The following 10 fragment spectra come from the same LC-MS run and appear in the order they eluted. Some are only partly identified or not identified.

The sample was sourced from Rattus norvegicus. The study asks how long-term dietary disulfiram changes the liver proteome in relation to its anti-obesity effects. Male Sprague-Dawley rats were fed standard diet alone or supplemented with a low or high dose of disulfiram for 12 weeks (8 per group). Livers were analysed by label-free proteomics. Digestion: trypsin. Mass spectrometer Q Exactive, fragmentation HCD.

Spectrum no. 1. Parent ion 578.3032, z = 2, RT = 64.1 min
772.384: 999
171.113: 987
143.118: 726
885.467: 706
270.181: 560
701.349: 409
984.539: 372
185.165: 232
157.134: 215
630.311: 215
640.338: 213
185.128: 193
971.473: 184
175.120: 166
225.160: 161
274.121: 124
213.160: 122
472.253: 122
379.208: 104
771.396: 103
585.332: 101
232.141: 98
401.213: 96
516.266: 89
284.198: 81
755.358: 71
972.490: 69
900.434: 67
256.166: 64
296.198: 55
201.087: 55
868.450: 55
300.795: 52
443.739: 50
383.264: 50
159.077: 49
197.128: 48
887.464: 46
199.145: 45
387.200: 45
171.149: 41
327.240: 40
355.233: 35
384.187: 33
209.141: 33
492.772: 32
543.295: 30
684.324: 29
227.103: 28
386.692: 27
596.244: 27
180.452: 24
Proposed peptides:
* AIAEE(cam)LAPER [0.70]
Precursor neutral mass: 1154.592 Da
Identified fragments:
157.134	a2
185.128	b2
971.473	y8
175.120	y1
472.253	y4
771.396	y6
585.332	y5
401.213	y3
900.434	y7
256.166	b3
384.187	y3-NH3

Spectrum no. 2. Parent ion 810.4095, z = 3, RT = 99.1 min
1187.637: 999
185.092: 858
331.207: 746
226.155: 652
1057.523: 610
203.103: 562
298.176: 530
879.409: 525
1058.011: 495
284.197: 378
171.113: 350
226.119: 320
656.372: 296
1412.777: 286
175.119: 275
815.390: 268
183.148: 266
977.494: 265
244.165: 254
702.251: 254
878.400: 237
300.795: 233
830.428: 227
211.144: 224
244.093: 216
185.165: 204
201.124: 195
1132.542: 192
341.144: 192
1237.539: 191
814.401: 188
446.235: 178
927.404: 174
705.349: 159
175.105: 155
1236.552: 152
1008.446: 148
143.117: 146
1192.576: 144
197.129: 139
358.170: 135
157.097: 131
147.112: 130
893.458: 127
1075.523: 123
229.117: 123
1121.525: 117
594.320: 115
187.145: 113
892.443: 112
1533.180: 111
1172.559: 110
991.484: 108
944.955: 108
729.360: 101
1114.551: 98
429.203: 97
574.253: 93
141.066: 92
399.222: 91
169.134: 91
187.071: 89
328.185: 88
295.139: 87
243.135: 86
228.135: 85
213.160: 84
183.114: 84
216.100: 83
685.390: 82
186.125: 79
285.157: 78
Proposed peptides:
* TTLPQDC(cam)SNPKPIFSSPIN(deam)GVR [0.99]
Mass error: +0.4 ppm | Protein match: Beta-galactosidase (Glb1, A6I3N5) | Residues: 421-442 | Organism: Rattus norvegicus | Precursor neutral mass: 2428.207 Da
Identified fragments:
1187.637	y11
185.092	b2-H2O
331.207	y3
1057.523	y19 2+
203.103	b2
298.176	b3-H2O
656.372	y6
1412.777	y13
175.119	y1
977.494	y9
702.251	internal PQDC(cam)SN
830.428	y8
341.144	internal PQD
446.235	y4
705.349	y19 3+
175.105	a2
594.320	y11 2+
944.955	y17 2+
429.203	y4-NH3

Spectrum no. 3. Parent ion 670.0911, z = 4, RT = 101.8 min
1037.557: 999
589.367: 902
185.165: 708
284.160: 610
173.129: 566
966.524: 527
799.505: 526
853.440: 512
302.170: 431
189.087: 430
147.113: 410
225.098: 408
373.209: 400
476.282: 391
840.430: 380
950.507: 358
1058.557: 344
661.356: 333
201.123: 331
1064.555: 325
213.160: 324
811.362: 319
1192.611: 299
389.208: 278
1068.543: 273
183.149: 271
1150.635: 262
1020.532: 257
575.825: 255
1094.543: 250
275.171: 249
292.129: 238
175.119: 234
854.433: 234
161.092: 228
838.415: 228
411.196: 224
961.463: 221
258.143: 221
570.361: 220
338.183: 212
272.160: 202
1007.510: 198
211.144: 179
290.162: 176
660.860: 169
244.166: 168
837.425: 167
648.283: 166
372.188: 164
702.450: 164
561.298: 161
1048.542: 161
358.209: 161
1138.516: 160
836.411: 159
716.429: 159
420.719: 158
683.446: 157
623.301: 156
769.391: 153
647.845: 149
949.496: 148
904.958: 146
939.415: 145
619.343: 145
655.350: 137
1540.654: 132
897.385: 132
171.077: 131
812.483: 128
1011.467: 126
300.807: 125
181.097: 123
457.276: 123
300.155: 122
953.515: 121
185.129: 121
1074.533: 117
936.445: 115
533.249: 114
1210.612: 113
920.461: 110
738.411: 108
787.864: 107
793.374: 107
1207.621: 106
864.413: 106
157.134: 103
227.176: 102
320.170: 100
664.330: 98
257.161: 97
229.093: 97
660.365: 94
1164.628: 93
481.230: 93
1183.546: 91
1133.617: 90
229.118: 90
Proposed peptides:
* HSLPPVTTHNM(ox)IDDSTDPILSTIR selected as M+1 [0.85]
Protein match: Glycogen [starch] synthase, liver (Gys2, P17625) | Residues: 438-461 | Organism: Rattus norvegicus | Precursor neutral mass: 2676.335 Da (M+1 peak)
Identified fragments:
589.367	y5
799.505	y7
225.098	b2
476.282	y4
175.119	y1
411.196	b11 3+
338.183	b3
702.450	y6
939.415	b17 2+
787.864	b14 2+
320.170	b3-H2O
664.330	b12-NH3 2+

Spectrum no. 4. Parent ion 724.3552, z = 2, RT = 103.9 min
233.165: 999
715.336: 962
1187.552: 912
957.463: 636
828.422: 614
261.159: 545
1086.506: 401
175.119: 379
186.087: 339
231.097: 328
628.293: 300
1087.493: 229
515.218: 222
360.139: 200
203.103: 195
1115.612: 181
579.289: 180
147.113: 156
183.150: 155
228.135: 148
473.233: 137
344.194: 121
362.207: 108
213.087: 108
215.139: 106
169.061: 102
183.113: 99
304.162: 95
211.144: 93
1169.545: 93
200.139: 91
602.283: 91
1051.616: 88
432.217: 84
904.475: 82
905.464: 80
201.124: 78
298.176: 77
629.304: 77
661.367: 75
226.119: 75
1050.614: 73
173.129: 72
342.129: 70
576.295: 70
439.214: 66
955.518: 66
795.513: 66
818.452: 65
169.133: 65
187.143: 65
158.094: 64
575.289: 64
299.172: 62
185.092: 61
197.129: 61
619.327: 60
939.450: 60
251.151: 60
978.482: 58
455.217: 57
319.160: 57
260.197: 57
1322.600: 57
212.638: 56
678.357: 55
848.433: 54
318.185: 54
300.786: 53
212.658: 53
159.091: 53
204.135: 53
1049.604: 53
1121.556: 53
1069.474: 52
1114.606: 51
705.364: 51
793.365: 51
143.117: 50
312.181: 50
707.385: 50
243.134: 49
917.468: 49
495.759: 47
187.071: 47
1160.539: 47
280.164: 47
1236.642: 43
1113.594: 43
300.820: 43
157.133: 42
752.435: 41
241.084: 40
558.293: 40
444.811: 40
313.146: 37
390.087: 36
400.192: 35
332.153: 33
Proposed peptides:
* FLTEELSLDQD(-h2o)R [0.55]
* FLTEELSLD(-h2o)QDR [0.30]
Positional isomers that this scan does not fully resolve.
Protein match: D-dopachrome decarboxylase (Ddt, P80254) | Residues: 84-95 | Organism: Rattus norvegicus | Precursor neutral mass: 1446.696 Da
Identified fragments, taking the likeliest candidate:
233.165	a2
715.336	y6
1187.552	y10
957.463	y8
828.422	y7
261.159	b2
1086.506	y9
175.119	y1
231.097	internal TE
515.218	y4
360.139	internal TEE
203.103	internal TE-CO
473.233	b4-H2O
344.194	b3-H2O
362.207	b3
213.087	internal TE-H2O
215.139	internal LT
183.113	internal LS-H2O
1169.545	y10-H2O
602.283	b5-H2O
201.124	internal LS
173.129	internal LS-CO
342.129	internal TEE-H2O
187.143	internal LT-CO
158.094	y1-NH3
197.129	internal LT-H2O
939.450	y8-H2O
1069.474	y9-NH3
243.134	internal EL
400.192	y3

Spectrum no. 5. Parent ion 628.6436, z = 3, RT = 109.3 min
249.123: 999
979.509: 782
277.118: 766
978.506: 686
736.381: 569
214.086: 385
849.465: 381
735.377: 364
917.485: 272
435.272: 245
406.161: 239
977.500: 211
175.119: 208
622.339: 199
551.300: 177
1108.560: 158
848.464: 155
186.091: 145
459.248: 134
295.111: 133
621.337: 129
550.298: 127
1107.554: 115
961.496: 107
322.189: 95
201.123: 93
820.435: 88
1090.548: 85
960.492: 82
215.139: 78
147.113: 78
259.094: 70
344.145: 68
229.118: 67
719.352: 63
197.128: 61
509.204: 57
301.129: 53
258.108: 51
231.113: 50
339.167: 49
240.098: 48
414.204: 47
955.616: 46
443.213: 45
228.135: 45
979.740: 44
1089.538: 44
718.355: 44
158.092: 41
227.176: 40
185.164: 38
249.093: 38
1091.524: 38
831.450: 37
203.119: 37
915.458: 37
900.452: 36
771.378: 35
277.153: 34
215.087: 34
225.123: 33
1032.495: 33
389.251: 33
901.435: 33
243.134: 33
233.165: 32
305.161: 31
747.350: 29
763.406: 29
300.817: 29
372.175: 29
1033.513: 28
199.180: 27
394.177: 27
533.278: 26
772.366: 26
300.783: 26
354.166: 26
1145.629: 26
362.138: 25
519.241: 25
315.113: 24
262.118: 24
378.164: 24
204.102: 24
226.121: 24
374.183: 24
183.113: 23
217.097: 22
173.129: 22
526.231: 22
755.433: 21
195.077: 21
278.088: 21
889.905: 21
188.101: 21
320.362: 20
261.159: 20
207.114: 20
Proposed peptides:
* FM(ox)VDIDLDPGC(cam)TLNKK selected as M+2 [0.90]
Precursor neutral mass: 1882.909 Da (M+2 peak)
Identified fragments:
917.485	y8
459.248	y8 2+
295.111	b2
820.435	y7
147.113	y1
509.204	b4
231.113	b2-CH4SO
900.452	y8-NH3
1032.495	y9
389.251	y3
901.435	b8-CH4SO
763.406	y6
394.177	b3

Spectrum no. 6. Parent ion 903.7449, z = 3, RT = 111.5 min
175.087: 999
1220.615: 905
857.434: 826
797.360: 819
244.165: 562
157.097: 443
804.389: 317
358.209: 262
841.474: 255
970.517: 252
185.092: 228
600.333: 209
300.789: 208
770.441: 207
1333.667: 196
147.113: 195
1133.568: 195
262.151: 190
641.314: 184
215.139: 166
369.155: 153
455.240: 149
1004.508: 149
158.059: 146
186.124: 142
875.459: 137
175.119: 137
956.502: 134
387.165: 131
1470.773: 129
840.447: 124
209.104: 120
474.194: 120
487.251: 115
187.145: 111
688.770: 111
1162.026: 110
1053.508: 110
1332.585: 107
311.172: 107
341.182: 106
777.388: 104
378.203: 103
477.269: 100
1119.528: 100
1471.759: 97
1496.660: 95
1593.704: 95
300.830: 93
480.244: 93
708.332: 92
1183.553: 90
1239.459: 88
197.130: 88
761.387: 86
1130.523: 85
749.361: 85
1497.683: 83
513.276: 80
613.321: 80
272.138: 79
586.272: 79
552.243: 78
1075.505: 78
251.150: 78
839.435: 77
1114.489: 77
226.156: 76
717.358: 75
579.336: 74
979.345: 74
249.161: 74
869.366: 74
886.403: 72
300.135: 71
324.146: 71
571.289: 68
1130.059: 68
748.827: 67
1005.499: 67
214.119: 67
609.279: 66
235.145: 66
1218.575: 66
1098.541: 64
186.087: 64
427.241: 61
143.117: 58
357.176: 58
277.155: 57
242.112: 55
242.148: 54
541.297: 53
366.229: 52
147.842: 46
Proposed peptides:
* SPW(ox)SM(diox)DENLMHISYEAGILENPK [0.80]
Precursor neutral mass: 2708.213 Da
Identified fragments:
1220.615	y11
244.165	y2
157.097	a2
358.209	y3
841.474	y8
970.517	y9
185.092	b2
600.333	y5
770.441	y7
147.113	y1
1133.568	y10
369.155	b3-H2O
387.165	b3
1470.773	y13
474.194	b4
487.251	y4
688.770	b11 2+
1162.026	y20 2+
341.182	y3-NH3
1239.459	b10
226.156	y2-H2O
357.176	internal ENL
242.148	internal AGI

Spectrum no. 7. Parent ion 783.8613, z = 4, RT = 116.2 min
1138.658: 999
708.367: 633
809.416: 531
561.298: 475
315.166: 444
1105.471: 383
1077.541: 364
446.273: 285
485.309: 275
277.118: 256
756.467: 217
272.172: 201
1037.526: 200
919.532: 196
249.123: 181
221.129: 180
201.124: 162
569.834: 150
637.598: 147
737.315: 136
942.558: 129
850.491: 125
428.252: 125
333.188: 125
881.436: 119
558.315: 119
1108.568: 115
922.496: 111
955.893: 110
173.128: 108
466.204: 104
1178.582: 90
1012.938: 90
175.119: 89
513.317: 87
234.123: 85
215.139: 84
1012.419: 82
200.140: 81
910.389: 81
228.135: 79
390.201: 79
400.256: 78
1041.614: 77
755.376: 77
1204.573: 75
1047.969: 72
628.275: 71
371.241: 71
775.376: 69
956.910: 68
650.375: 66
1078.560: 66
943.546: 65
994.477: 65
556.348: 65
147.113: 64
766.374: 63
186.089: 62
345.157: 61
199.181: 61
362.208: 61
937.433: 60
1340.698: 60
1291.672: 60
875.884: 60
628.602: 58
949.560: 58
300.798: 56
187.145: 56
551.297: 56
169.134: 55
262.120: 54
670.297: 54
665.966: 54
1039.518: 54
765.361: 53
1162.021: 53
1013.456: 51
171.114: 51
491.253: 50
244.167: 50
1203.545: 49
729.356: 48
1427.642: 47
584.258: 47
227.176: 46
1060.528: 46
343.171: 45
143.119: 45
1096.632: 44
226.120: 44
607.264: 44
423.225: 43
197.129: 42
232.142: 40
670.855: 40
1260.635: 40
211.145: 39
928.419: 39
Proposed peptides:
* RGEKEEYFEC(cam)VHGEC(cam)IADLTFDITGR selected as M+1 [0.99]
Protein match: Transducin beta-like protein 2 (Tbl2, A6J0E6) | Residues: 356-381 | Organism: Rattus norvegicus | Precursor neutral mass: 3131.416 Da (M+1 peak)
Identified fragments:
708.367	y6
809.416	y7
561.298	y5
315.166	internal GEK
1105.471	b18 2+
446.273	y4
1037.526	y9
637.598	b15 3+
737.315	b18 3+
333.188	y3
1108.568	y10
922.496	y8
955.893	b15 2+
175.119	y1
1047.969	b17 2+
775.376	y14-H2O 2+
345.157	internal C(cam)IA
362.208	internal LTF
875.884	b14 2+
1162.021	b19 2+
1203.545	b20-H2O 2+
729.356	b6
1427.642	b11
584.258	b14 3+
343.171	b3
232.142	y2

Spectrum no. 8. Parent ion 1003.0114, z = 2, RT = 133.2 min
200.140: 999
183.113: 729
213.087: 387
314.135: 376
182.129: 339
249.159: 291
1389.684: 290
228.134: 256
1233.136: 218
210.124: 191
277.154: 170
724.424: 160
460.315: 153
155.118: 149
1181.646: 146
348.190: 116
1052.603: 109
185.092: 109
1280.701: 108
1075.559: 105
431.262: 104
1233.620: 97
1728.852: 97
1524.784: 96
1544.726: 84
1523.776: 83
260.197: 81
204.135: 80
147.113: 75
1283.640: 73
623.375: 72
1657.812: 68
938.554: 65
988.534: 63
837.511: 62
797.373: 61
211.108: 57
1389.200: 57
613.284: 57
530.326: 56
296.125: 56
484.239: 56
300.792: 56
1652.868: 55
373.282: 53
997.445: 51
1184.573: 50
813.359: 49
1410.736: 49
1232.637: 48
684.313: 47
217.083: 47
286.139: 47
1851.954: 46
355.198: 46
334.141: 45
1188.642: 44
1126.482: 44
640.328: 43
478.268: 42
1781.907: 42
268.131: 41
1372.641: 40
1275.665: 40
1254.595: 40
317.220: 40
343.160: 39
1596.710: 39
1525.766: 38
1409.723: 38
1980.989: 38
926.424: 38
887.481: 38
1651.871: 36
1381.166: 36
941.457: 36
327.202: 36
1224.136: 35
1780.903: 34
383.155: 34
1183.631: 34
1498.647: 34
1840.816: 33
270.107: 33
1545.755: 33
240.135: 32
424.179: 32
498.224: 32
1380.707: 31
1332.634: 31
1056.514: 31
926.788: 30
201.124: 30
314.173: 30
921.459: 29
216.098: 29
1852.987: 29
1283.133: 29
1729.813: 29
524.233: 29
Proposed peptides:
* YIALD(-h2o)GDSLSTEDLVNLGK [0.45]
* YIALDGD(-h2o)SLSTEDLVNLGK [0.45]
Positional isomers that this scan does not fully resolve.
Protein match: Histidine ammonia-lyase (Hal, P21213) | Residues: 113-131 | Organism: Rattus norvegicus | Precursor neutral mass: 2004.008 Da
Identified fragments, taking the likeliest candidate:
249.159	a2
277.154	b2
348.190	b3
1075.559	y10
431.262	y4
1728.852	y17
1544.726	y15
204.135	y2
147.113	y1
1657.812	y16
988.534	y9
530.326	y5
1188.642	y11
1275.665	y12
317.220	y3
887.481	y8

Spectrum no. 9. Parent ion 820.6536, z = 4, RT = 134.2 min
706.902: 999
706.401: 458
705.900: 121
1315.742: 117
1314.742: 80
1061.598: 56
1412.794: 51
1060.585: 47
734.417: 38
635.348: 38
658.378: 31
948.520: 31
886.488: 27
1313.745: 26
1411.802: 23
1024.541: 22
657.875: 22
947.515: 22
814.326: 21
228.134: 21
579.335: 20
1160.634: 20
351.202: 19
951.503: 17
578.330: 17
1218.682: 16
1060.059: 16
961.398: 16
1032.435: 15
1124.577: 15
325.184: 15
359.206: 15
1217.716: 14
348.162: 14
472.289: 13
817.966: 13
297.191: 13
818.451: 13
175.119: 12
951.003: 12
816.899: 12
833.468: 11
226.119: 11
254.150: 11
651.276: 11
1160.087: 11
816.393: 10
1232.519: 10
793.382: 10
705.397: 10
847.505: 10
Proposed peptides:
* LD(-h2o)HSTDYFAEAFEHNGRPYSLLVYIPSR [0.25]
* LDHSTD(-h2o)YFAEAFEHNGRPYSLLVYIPSR [0.10]
Positional isomers that this scan does not fully resolve.
Precursor neutral mass: 3278.585 Da
Identified fragments, taking the likeliest candidate:
734.417	y6
635.348	y5
886.488	y15 2+
1024.541	y17 2+
814.326	b7
228.134	y4-NH3 2+
951.503	y16 2+ 13C
1060.059	y18 2+
961.398	b8
1032.435	b9
1124.577	y19 2+
359.206	y3
348.162	b3
472.289	y4
817.966	y14 2+
175.119	y1
951.003	y16 2+
651.276	b6
1160.087	y20 2+
816.393	prec-NH3 4+
1232.519	b11
847.505	y7

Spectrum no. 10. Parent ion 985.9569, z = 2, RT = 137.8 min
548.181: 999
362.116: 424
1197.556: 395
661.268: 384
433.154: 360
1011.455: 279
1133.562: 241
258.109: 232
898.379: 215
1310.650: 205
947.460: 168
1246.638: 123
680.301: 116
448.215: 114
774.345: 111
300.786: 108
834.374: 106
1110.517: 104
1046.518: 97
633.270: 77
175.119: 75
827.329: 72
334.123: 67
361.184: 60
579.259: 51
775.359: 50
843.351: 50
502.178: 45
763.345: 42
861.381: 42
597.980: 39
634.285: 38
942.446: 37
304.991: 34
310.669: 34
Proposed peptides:
* C(pyrocam)FAADIISVLAM(ox)TMSGER [0.70]
Precursor neutral mass: 1969.899 Da
Identified fragments:
548.181	b5
362.116	b3
1197.556	y11
661.268	b6
433.154	b4
1011.455	y9
1133.562	y11-CH4SO
258.109	internal AAD
898.379	y8
1310.650	y12
947.460	y9-CH4SO
1246.638	y12-CH4SO
680.301	y6
448.215	y4
774.345	b7
834.374	y8-CH4SO
1110.517	y10
633.270	a6
175.119	y1
827.329	y7
334.123	a3
361.184	y3
579.259	y5
763.345	y7-CH4SO
861.381	b8
942.446	b9-H2O